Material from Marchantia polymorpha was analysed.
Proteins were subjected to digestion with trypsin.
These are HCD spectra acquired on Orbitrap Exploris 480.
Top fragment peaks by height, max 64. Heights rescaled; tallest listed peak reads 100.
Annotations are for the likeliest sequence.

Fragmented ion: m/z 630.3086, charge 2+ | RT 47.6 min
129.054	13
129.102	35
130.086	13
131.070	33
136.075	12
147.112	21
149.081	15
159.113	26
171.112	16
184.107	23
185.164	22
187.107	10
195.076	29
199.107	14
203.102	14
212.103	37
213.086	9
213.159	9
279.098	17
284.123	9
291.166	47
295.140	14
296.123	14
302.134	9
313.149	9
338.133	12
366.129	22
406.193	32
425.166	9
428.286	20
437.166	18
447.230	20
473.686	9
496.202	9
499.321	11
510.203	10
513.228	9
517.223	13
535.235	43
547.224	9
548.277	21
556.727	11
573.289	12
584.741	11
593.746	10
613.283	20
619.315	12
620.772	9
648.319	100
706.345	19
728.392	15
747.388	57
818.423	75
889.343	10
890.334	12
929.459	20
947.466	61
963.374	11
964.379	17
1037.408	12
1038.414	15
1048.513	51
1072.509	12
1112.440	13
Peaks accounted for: 147.112 y1 | 291.166 y3 | 406.193 y4 | 535.235 y5 | 648.319 y6 | 747.388 y7 | 818.423 y8 | 947.466 y9 | 1048.513 y10 | 573.289 y11(2+) | 212.103 b2 | 313.149 b3 | 513.228 b5 | 129.102 y1-H2O | 130.086 y1-NH3 | 517.223 y5-H2O | 929.459 y9-H2O | 195.076 b2-NH3 | 295.140 b3-H2O | 296.123 b3-NH3 | 425.166 b4-NH3 | 496.202 b5-NH3 | 184.107 a2 | 171.112 int. AV | 185.164 int. VL-CO | 199.107 int. PT | 213.159 int. VL | 284.123 int. TEA-H2O | 302.134 int. TEA
Proposed sequence: NPTEAVLEDGSK, confident, 99%
PTMs: none
Molecular formula: C52H86N14O22
Calculated monoisotopic mass: 1258.6041 Da
Error: -1.2 ppm
Cleavages seen: 10 of 11